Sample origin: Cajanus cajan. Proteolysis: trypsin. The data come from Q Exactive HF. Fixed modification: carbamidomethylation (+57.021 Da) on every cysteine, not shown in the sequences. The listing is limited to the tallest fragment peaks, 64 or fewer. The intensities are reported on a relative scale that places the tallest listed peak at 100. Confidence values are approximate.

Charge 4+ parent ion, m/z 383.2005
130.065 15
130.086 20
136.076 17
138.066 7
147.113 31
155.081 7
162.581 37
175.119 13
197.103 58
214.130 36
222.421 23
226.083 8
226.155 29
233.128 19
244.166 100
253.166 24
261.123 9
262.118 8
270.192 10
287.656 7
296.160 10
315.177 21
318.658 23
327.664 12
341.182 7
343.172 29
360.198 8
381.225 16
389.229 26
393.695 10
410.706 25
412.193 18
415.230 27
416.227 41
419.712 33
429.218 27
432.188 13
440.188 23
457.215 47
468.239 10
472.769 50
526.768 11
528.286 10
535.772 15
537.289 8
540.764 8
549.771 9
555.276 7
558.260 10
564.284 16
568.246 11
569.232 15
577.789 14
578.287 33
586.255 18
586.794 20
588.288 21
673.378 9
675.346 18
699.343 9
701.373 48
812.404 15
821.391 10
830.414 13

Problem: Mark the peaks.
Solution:
| m/z | ion |
|---|---|
| 244.17 | y2 |
| 197.10 | b2-NH3 |
| 472.77 | y8^2+ |
| 457.22 | b4 |
| 416.23 | y7^2+ |
| 214.13 | b2 |
| 419.71 | b7-NH3^2+ |
| 147.11 | y1 |
| 226.16 | y2-H2O |
| 343.17 | b3 |
| 415.23 | y4 |
| 429.22 | a4 |
| 440.19 | b4-NH3 |
| 315.18 | a3 |
| 586.79 | b10^2+ |
| 130.09 | y1-NH3 |
| 233.13 | PY-CO internal |
| 586.26 | b5 |
| 675.35 | y6 |
| 136.08 | imm(Y) |
| 569.23 | b5-NH3 |
| 577.79 | b10-H2O^2+ |
| 432.19 | PYGN internal |
| 568.25 | b5-H2O |
| 270.19 | IR internal |
| 558.26 | a5 |
| 528.29 | y9-H2O^2+ |
| 468.24 | b8-NH3^2+ |
| 549.77 | b9-NH3^2+ |
| 261.12 | PY internal |
| 699.34 | b6 |
| 537.29 | y9^2+ |
| 341.18 | y3-NH3 |

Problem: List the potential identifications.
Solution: GRENEIRPYGNPK (prob. 0.99)

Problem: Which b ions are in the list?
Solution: b2, b3, b4, b5, b6 and b10.

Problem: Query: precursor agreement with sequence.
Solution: The m/z should be 383.2009 in theory, so the error is -1.1 ppm.